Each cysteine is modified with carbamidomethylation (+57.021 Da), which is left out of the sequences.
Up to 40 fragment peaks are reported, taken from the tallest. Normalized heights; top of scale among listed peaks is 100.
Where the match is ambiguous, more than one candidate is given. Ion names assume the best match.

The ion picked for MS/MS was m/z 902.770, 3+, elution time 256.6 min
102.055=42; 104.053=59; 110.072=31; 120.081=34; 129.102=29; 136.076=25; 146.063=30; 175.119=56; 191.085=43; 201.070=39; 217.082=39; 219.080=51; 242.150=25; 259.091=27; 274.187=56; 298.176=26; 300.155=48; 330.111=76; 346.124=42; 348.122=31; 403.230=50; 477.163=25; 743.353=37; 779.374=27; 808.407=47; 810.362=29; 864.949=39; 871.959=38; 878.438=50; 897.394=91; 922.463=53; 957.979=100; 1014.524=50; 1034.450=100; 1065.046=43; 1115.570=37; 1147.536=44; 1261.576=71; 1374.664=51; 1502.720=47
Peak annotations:
175.119  y1 +R
274.187  y2 +V
403.230  y3 +E
810.362  y6 +YED
897.394  y7 +S
1034.450  y8 +H
1147.536  y9 +L
1261.576  y10 +N
1374.664  y11 +L
1502.720  y12 +Q
808.407  y13^2 +L
864.949  y14^2 +L
922.463  y15^2 +D
957.979  y16^2 +A
1014.524  y17^2 +L
1065.046  y18^2 +T
1115.570  y19^2 +T
219.080  b2 +MS
348.122  b3 +E
477.163  b4 +E
743.353  y12-NH3^2
201.070  b2-H2O
330.111  b3-H2O
191.085  a2
217.082  internal SE
242.150  internal LQ
259.091  internal EE
300.155  internal LAD
346.124  internal SEE
102.055  imm E
104.053  imm M
110.072  imm H
136.076  imm Y
Best candidate: MSEETTLADLLQLNLHSYEDEVR, 99%
Organism: Homo sapiens | Precursor neutral mass: 2705.288 Da | Stretches of unproven order: M1-S2, Y18-D20

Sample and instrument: The sample originates from Homo sapiens. Recorded for this sample: material: ejaculated spermatozoa. Digestion was done with trypsin. Acquired with HCD fragmentation.